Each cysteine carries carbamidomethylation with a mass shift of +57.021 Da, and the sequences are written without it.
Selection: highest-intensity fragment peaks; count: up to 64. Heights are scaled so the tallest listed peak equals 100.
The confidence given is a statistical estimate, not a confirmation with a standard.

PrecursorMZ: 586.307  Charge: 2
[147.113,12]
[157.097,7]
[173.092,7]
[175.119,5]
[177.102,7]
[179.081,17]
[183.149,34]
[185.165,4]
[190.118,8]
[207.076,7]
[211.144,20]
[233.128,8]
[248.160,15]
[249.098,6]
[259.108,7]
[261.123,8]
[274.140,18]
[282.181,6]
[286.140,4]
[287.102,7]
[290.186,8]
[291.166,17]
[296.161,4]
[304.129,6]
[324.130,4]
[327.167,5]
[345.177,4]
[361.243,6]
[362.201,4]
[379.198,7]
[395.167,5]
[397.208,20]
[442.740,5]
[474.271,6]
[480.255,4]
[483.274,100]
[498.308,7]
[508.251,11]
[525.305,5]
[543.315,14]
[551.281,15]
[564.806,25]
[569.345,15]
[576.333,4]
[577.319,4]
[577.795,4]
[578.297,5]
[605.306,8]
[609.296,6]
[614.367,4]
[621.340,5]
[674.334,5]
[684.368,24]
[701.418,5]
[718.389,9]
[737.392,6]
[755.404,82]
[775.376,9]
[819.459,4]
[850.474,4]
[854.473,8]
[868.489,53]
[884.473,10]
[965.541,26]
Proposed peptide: [+43.0058]-YPLADAHLTK
Confidence in the match: 99%
Elemental formula: C53H82N14O16 | Monoisotopic mass: 1170.6033 Da | Share of listed intensity explained: 62% | Precursor neutral mass: 1170.599 Da | Order not shown by the fragments: none
Fragment ions: y(1) +K (147.11), y(2) +T (248.16), y(3) +L (361.24), y(4) +H (498.31), y(5) +A (569.35), y(6) +D (684.37), y(7) +A (755.40), y(8) +L (868.49), y(9) +P (965.54), y(9)^2 (483.27), b(1) +[+43.0058]-Y (207.08), b(2) +P (304.13), y(7)-H2O (737.39), y(8)-H2O (850.47), y(9)-H2O^2 (474.27), a(1) (179.08), precursor-NH3^2 (577.80), internal-PL-CO (183.15), internal-PL (211.14), internal-PLA (282.18), internal-DAH (324.13), internal-ADAH (395.17), internal-PLAD (397.21), internal-PLADAH (605.31), precursor-NH3^2 iso1 (578.30)

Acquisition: Sampled organism(s): Homo sapiens. Sample conditions: strain: NB4; material: cells; medium: RPMI-1640; method: label-free nanoLC-MS/MS, Q Exactive, Top10 HCD. Fragmentation method: HCD.